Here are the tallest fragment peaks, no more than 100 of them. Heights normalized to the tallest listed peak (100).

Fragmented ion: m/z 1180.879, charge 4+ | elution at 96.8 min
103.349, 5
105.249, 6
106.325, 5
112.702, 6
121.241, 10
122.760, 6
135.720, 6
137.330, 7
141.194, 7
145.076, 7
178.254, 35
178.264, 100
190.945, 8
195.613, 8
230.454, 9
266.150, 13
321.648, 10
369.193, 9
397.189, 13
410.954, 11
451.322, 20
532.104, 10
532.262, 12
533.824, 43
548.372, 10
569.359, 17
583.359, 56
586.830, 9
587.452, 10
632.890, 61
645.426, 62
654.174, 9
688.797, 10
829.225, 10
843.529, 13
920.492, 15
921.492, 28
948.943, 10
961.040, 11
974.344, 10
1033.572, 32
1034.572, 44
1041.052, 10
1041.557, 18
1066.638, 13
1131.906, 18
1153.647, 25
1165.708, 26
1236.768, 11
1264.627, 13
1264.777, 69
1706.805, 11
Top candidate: (+304.21)-K(+304.21)AEEVVPPAMYQFSQYVC(+57.02)QQTGLEM(+15.99)PQLPTPPK(+304.21) [tentative]; alternatively (+304.21)-K(+304.21)AEEVVPPAM(+15.99)YQFSQYVC(+57.02)QQTGLEMPQLPTPPK(+304.21) [speculative]
These differ only in where the modification sits.
Precursor neutral mass: 4719.487 Da
Identified fragments (top candidate): 1264.777 [b6] | 645.426 [y3] | 632.890 [b6++] | 583.359 [b5++] | 533.824 [b4++] | 1165.708 [b5] | 451.322 [y1] | 1041.557 [b13-NH3++] | 920.492 [y14-NH3++] | 397.189 [PPAM internal] | 266.150 [PPA internal] | 843.529 [y5] | 1066.638 [b4] | 548.372 [y2]

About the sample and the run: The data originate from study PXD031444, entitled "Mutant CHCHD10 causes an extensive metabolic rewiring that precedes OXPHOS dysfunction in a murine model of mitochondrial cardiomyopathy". In terms of species, the sample is from Mus musculus. Recorded for this sample: material: heart. Proteins were digested with trypsin. Spectra were acquired by HCD fragmentation; the instrument was Orbitrap Fusion Lumos.